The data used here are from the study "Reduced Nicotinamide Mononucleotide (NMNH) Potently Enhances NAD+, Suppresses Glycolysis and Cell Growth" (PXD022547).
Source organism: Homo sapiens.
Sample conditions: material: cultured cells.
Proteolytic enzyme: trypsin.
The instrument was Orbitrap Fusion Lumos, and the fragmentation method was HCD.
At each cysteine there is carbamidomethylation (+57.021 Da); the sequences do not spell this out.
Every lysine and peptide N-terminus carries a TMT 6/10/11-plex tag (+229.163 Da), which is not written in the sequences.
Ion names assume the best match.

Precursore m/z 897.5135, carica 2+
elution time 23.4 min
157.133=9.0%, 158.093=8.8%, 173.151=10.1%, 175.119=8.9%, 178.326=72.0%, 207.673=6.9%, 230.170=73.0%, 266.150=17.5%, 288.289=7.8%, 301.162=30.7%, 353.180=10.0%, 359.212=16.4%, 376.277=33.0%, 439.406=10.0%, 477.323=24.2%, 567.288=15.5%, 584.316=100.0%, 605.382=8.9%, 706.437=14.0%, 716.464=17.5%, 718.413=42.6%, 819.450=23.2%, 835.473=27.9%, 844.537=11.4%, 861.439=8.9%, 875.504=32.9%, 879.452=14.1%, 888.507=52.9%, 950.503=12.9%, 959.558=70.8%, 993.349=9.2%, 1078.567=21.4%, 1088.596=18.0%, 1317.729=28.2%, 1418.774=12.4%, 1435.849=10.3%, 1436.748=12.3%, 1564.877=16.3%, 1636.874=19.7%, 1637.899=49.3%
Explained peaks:
376.28 → y1+ +K
477.32 → y2+ +T
605.38 → y3+ +Q
706.44 → y4+ +T
835.47 → y5+ +E
950.50 → y6+ +D
1078.57 → y7+ +Q
718.41 → y8++ +K
359.21 → b1+ +E
716.46 → b2+ +K
844.54 → b3+ +Q
959.56 → b4+ +D
1088.60 → b5+ +E
1317.73 → b7+ +TQ
1418.77 → b8+ +T
888.51 → prec-H2O++
230.17 → intact tag
Best hit: EKQDETQTK
How sure: very strong, 99%
Next best: -
Formula: C68[13C]12H135N16[15N]3O26
Monoisotopic mass: 1793.0139 Da
Precursor mass error: -0.8 ppm
Explained intensity: 49%
Backbone bonds with an ion: 8 of 8
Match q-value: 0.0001
From protein: Catenin alpha-1 (CTNNA1, P35221)
Residues: 873-881
Taxon: Homo sapiens
Residues whose order the peaks leave open: none